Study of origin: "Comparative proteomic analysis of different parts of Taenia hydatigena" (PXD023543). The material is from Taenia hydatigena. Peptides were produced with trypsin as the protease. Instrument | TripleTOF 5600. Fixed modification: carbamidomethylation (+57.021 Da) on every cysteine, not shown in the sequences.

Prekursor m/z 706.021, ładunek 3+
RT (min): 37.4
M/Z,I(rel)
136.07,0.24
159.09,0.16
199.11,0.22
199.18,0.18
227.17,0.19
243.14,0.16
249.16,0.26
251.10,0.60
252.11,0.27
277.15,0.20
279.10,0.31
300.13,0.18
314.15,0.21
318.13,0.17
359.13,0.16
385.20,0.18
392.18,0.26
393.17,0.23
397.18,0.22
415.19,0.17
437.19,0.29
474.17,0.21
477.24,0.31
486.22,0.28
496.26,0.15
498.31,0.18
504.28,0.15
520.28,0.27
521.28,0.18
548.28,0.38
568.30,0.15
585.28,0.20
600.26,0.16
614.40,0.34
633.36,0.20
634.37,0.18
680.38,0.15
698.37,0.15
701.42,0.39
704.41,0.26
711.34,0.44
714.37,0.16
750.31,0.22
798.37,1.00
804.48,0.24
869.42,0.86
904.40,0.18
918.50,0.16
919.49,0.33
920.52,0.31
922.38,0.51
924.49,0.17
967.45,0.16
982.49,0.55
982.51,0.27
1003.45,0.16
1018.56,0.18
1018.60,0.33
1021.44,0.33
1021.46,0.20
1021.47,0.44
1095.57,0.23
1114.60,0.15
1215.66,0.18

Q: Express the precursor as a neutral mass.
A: Using (m/z − 1.00728) × 3, the mass is 2115.041 Da.

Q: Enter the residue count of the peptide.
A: The peptide is 19 residues long.

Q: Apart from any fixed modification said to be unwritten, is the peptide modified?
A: Modifications to report: none.

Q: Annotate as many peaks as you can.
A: 477.24 is y4 | 548.28 is y5 | 711.34 is y6 | 798.37 is y7 | 869.42 is y8 | 982.51 is y9 | 1095.57 is y10 | 633.36 is y12^2 | 277.15 is b2 | 437.19 is b3 | 750.31 is b6 | 922.38 is b8 | 1021.46 is b9 | 904.40 is b8-H2O | 1003.45 is b9-H2O | 249.16 is a2 | 393.17 is ASYA internal | 585.28 is PTDTAV internal | 136.07 is Y immonium

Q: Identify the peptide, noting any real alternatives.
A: IYCPTDTAVLLASYACVAK
Est. probability: 99%

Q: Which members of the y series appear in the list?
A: y4, y5, y6, y7, y8, y9, y10 and y12.

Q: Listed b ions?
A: b2, b3, b6, b8 and b9.